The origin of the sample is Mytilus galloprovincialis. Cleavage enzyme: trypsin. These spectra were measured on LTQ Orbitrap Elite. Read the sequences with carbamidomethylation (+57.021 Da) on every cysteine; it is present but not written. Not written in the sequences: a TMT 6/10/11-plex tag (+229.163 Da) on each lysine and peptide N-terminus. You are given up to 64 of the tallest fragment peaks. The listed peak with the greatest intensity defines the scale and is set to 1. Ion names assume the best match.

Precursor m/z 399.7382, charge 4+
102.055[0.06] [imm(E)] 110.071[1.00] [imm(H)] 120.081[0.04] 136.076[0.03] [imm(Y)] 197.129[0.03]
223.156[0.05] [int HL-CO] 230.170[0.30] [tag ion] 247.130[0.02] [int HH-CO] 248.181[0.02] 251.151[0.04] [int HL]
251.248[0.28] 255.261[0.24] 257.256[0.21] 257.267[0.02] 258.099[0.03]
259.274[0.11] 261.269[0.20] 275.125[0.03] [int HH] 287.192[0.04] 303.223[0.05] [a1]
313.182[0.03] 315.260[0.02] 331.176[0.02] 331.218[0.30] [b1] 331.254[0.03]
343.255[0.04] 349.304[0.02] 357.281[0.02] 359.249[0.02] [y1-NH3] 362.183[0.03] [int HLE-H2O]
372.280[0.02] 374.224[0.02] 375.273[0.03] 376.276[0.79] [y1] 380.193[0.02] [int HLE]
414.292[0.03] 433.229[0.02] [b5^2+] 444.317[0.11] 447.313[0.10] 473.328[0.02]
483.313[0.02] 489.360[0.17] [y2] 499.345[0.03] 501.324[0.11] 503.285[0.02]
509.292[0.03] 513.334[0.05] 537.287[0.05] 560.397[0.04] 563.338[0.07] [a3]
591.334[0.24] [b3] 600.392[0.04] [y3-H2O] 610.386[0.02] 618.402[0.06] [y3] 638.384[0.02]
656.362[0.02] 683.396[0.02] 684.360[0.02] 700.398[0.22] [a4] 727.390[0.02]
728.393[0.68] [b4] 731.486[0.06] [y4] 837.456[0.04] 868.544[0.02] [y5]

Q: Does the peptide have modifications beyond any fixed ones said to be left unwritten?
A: Modifications to report: none.

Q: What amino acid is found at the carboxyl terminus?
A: It is lysine (K).

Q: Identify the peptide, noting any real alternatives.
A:
1. TPYHHLEIK	0.99

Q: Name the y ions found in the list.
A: y1, y2, y3, y4 and y5.

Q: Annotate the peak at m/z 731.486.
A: The peak at m/z 731.486 is the ion y4, which here means the last 4 residues (LEIK), charge 1+.